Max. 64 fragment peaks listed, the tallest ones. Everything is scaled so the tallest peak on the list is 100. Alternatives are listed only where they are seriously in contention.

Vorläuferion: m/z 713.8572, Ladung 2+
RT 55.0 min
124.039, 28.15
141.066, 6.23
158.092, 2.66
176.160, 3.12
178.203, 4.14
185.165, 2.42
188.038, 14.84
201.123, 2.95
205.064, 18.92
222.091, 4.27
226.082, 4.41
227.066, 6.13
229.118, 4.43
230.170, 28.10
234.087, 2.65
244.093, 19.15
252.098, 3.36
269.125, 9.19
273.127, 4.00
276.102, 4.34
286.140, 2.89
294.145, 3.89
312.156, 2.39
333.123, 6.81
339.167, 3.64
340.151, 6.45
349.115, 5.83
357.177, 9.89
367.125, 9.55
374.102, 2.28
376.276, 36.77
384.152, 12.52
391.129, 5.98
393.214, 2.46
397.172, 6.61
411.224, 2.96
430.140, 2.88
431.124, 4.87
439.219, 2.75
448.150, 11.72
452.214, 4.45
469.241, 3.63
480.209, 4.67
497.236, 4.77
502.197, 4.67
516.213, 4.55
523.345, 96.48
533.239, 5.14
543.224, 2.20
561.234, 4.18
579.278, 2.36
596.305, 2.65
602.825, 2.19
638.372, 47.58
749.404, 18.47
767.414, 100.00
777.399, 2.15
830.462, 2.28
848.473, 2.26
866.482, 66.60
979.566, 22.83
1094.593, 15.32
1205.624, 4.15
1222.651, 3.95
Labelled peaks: {"y1 +K[+229.1629]": 376.276, "y2 +F": 523.345, "y3 +D": 638.372, "y4 +E": 767.414, "y5 +V": 866.482, "y6 +L": 979.566, "y7 +D": 1094.593, "y8 +Q": 1222.651, "b2 +GM[+15.9949]": 205.064, "b3 +Q": 333.123, "b4 +D": 448.150, "b5 +L": 561.234, "y4-H2O": 749.404, "y5-H2O": 848.473, "y8-NH3": 1205.624, "y8-H2O^2": 602.825, "b2-CH4SO": 141.066, "b3-CH4SO": 269.125, "b4-CH4SO": 384.152, "b4-H2O": 430.140, "b4-NH3": 431.124, "b5-CH4SO": 497.236, "b5-H2O": 543.224, "b6-CH4SO": 596.305, "a5": 533.239, "internal DL-CO": 201.123, "internal DL": 229.118, "internal QD": 244.093, "internal M[+15.9949]Q": 276.102, "internal QDL": 357.177, "internal M[+15.9949]QD": 391.129, "cleaved tag": 230.170}
Assignment: GM[+15.9949]QDLVEDFK[+229.1629], 99%
Calculated monoisotopic mass: 1425.7013 Da
Precursor mass error: -1.0 ppm
Intensity explained: 78%
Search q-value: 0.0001
Measured neutral mass: 1425.700 Da
Order taken from the database: G1-M2

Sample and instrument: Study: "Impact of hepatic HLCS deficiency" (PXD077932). This sample is of Mus musculus origin. For digestion, trypsin was used. Instrument = Orbitrap Fusion Lumos; fragmentation = HCD.